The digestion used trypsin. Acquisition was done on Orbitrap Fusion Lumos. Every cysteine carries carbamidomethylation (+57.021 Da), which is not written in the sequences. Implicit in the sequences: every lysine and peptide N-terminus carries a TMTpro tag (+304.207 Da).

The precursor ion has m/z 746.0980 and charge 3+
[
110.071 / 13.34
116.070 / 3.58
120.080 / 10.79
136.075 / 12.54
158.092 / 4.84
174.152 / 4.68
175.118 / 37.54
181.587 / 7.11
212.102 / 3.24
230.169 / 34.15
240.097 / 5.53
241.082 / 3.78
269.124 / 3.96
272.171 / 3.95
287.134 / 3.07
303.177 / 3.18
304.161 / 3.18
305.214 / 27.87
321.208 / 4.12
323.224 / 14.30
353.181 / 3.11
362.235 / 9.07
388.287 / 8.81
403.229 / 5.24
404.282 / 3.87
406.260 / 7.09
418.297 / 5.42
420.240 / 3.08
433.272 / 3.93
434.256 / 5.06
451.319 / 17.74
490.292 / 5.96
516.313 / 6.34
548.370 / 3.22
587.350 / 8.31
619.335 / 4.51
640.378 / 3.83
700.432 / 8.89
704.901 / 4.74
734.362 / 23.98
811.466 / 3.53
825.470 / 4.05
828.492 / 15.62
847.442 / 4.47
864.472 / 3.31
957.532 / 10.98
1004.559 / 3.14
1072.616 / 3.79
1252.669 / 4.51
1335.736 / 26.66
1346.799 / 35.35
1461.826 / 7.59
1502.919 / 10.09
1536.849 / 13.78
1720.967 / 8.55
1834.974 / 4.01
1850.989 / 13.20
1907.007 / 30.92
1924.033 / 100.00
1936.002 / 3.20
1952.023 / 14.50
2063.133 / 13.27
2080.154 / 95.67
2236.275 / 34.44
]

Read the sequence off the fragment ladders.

With a charge of 3+, the precursor at m/z 746.0980 amounts to 2235.272 Da as a neutral molecule.

From the C-terminus, the y series, with water plus one proton (19.018) as its origin:
y1 175.118: +156.100 = R
y2 304.161: +129.043 = E
y3 403.229: +99.068 = V
y4 516.313: +113.084 = L/I
y5 587.350: +71.037 = A
y6 700.432: +113.082 = L/I
y7 828.492: +128.060 = Q
y8 957.532: +129.040 = E
y10 1502.919: +545.387 = possibly K(+304.21) + L/I
Remaining mass between the last y ion and MH+: 733.36 = an unread stretch

Series: b; read from: N-terminus; start: a proton (1.007):
b1 362.235: +361.228 = G with the terminal +304.21
b2 490.292: +128.057 = Q
b3 619.335: +129.043 = E
b4 734.362: +115.027 = D
b5 847.442: +113.080 = L/I
b ion 1536.849: +689.407 = an unread stretch
b ion 1720.967: +184.118 = possibly A + L/I

b 847.442 plus y 957.532 differs from the neutral mass plus two protons by 432.31 = K(+304.21)

This spectrum was matched to GQEDLKEQLAIVER, which has a computed mass of 2235.272 Da. Telling L from I takes more than these masses.

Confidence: 0.99
Peak labels: 175.118 [y_1], 304.161 [y_2], 403.229 [y_3], 516.313 [y_4], 587.350 [y_5], 700.432 [y_6], 828.492 [y_7], 957.532 [y_8], 1502.919 [y_10], 362.235 [b_1], 490.292 [b_2], 619.335 [b_3], 734.362 [b_4], 847.442 [b_5], 640.378 [b_6^2], 704.901 [b_7^2], 1536.849 [b_8], 825.470 [b_9^2], 1720.967 [b_10], 158.092 [y_1-NH3], 287.134 [y_2-NH3], 811.466 [y_7-NH3], 2236.275 [precursor], 305.214 [tag ion]